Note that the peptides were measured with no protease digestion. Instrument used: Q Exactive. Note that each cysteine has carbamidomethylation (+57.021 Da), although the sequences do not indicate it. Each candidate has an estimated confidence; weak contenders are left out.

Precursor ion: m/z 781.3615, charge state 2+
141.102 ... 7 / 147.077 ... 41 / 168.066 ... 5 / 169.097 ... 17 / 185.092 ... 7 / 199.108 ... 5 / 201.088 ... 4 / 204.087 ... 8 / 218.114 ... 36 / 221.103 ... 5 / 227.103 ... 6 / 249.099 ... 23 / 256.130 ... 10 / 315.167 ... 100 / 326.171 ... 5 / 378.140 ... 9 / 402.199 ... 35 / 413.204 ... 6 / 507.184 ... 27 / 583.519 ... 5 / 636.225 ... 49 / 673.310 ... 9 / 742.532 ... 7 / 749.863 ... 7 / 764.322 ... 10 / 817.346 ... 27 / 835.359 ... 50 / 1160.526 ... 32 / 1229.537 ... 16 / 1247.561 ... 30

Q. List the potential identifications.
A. (pyro)-QHEEEKAPEVSPAQ, 0.99

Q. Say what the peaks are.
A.
- 315.167: y3
- 835.359: b7
- 636.225: b5
- 147.077: y1
- 218.114: y2
- 402.199: y4
- 1160.526: b10
- 1247.561: b11
- 507.184: b4
- 817.346: b7-H2O
- 249.099: b2
- 169.097: internal AP
- 1229.537: b11-H2O
- 256.130: internal SPA
- 764.322: b6
- 378.140: b3
- 141.102: internal AP-CO
- 185.092: internal SP
- 227.103: internal PE
- 413.204: internal PEVS
- 221.103: a2
- 326.171: internal PEV
- 199.108: internal PE-CO
- 201.088: y2-NH3

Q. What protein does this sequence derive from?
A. Protein PRRC2C (Prrc2c, Q3TLH4, Mus musculus), residues 92 to 105.

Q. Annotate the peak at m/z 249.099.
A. For m/z 249.099, the assignment is b2: the first 2 residues (QH), charge 1+.

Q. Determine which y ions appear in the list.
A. y1, y2, y3 and y4.

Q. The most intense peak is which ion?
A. Peak at m/z 315.167, assigned y3: the last 3 residues (PAQ), charge 1+.